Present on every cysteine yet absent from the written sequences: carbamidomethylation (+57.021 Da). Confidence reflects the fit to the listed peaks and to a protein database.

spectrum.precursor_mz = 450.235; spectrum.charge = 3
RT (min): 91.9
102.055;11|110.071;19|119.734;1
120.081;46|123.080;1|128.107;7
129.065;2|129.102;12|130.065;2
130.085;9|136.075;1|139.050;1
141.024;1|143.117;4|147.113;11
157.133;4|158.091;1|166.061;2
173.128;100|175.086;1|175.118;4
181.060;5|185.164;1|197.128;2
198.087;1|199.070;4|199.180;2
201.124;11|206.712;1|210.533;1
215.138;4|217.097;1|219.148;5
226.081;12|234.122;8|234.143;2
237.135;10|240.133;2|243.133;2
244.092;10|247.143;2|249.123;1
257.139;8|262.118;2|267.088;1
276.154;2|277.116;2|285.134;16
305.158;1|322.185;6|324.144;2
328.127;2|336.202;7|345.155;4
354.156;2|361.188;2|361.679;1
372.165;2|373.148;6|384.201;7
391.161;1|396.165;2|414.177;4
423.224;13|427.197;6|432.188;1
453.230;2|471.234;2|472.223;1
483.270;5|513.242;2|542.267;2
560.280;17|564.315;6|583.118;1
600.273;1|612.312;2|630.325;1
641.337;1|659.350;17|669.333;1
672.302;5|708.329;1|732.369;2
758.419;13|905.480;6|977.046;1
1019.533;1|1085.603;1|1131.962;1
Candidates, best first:
#1 SLENFVVHFEK (almost certain, 99%)
Matched intensity: 78%
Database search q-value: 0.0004
Residues the ladder does not order: S1-L2
Peak labels: 147.113 y1, 276.154 y2, 423.224 y3, 560.280 y4, 659.350 y5, 758.419 y6, 905.480 y7, 1019.533 y8, 201.124 b2, 129.102 y1-H2O, 130.085 y1-NH3, 542.267 y4-H2O, 641.337 y5-H2O, 173.128 a2, 215.138 internal LE-CO, 219.148 internal FV-CO, 226.081 internal EN-H2O, 234.122 internal NF-CO, 237.135 internal VH, 243.133 internal LE, 244.092 internal EN, 247.143 internal FV, 249.123 internal FE-CO, 257.139 internal HF-CO, 262.118 internal NF, 277.116 internal FE, 285.134 internal HF, 336.202 internal VVH, 361.188 internal NFV, 373.148 internal ENF-H2O, 384.201 internal VHF, 391.161 internal ENF, 396.165 internal HFE-H2O, 414.177 internal HFE, 483.270 internal FVVH, 513.242 internal VHFE, 102.055 E immonium, 110.071 H immonium, 120.081 F immonium

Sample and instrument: The biological material was derived from Mytilus edulis. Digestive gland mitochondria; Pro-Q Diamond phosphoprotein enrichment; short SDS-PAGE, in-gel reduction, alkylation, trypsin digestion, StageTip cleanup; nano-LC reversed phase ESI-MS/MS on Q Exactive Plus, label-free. Sample details: material: digestive gland mitochondria; extract: phosphoprotein enrichment; treatment: hypoxia-reoxygenation (10 min anoxia, 15 min reoxygenation). Cleaved with trypsin.